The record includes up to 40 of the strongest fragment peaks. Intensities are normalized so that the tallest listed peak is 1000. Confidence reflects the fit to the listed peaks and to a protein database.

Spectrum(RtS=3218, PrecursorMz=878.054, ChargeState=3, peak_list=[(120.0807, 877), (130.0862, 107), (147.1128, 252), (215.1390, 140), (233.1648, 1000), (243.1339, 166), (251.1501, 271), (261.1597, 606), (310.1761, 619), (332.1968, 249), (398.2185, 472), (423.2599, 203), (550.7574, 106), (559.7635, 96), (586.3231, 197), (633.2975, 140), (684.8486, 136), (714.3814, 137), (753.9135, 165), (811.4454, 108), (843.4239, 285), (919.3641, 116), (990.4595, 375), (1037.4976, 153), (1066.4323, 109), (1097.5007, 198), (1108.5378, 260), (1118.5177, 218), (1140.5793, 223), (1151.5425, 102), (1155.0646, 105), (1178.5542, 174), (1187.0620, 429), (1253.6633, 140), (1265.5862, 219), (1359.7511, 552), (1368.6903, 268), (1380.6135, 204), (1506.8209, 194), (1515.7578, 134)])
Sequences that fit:
1) LEFAQDAHGQPDVSAFDFTSM(ox)M(ox)R (weak, 60%)
Neutral mass: 2631.140 Da
Fragment matches: 120.0807: Imm-F; 215.1390: a2; 243.1339: b2; 919.3641: y7; 1066.4323: y8; 1097.5007: b10

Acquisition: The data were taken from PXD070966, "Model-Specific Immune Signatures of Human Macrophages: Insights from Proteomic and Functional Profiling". The sample material stems from Homo sapiens. Sample conditions: material: PBMC-derived macrophages; treatment: IFN-gamma; dose: 10 ng/mL; time: 48 h; medium: RPMI-1640 with 5% human serum and M-CSF. For digestion, trypsin was used. The instrument in this experiment was Orbitrap Exploris 480; ions were fragmented by HCD.